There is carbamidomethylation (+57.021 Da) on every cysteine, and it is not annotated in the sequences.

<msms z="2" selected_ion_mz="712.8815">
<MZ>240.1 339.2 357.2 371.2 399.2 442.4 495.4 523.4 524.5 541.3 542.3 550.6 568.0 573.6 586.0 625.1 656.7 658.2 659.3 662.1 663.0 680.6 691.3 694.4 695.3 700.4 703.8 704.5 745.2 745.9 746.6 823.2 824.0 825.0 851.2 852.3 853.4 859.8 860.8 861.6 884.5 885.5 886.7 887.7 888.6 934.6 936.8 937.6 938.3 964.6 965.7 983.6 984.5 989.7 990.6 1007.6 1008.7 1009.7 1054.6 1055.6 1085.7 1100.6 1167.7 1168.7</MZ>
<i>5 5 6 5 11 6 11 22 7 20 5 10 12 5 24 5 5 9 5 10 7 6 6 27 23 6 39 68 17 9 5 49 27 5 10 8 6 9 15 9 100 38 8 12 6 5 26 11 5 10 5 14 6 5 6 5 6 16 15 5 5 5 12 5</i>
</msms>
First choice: EKLAVPEAEWPR
Match probability: 90%
Mods: none | Elemental formula: C65H101N17O19 | Calculated monoisotopic mass: 1423.7460 Da | Mass error: +1.7 ppm | Intensity explained: 36% | Bond coverage: 5 of 11 | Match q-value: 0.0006 | Source protein: Glutamyl-tRNA reductase (HemA, Q9FPR7) | Organism: Chlamydomonas reinhardtii | Stretches of unproven order: E1-K2, P6-E7, A8-R12
Identified fragments:
- 658.2: y5
- 884.5: y7
- 983.6: y8
- 1054.6: y9
- 1167.7: y10
- 371.2: b3
- 442.4: b4
- 541.3: b5
- 240.1: b2-H2O
- 523.4: b5-H2O
- 703.8: prec-H2O^2
- 542.3: b5+i
- 659.3: y5+i
- 885.5: y7+i
- 984.5: y8+i
- 1055.6: y9+i
- 1168.7: y10+i

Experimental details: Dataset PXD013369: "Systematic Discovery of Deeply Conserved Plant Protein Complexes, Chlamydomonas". The sample was sourced from Chlamydomonas reinhardtii. Conditions of this sample: run type: fraction series; strain: UTEX 2337 (cell wall-less); material: whole cells; extract: nuclear extract (CelLytic PN kit); method: size exclusion fractionation (BioSep-SEC-s4000), Orbitrap Fusion; fraction: 27. The digestion used trypsin. Fragment tolerance: 0.5 m/z.